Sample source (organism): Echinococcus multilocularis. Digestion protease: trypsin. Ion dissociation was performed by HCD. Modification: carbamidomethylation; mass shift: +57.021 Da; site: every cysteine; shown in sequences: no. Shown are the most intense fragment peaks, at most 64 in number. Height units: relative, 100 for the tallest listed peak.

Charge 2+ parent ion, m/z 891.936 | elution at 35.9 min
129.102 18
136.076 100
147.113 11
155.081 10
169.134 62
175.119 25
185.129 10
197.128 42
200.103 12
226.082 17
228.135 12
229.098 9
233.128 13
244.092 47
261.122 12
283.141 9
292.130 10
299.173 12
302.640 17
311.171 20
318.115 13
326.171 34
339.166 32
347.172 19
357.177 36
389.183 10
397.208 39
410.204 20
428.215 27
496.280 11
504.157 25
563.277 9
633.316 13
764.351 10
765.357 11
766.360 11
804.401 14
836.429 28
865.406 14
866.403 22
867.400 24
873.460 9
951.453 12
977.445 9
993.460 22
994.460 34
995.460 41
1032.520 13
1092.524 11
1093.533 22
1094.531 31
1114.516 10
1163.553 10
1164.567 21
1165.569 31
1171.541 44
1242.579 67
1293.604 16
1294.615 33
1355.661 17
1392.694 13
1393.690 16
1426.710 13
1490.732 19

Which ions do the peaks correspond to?
175.119 is y1 +R; 836.429 is y8; 951.453 is y9 +D; 1114.516 is y10 +Y; 1171.541 is y11 +G; 1242.579 is y12 +A; 1355.661 is y13 +I; 1426.710 is y14 +A; 244.092 is b2 +EN; 357.177 is b3 +I; 428.215 is b4 +A; 226.082 is b2-H2O; 339.166 is b3-H2O; 410.204 is b4-H2O; 299.173 is NIA internal; 136.076 is immonium Y

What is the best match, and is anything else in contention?
ENIAIAGYDSSMGLVSR, probability 0.99
Looks chimeric with: GAYPVEAVQTMANICR, 2+, precursor 890.43. Ions: 292.130 is b3; 389.183 is b4; 633.316 is y5; 764.351 is y6; 865.406 is y7; 993.460 is y8; 1092.524 is y9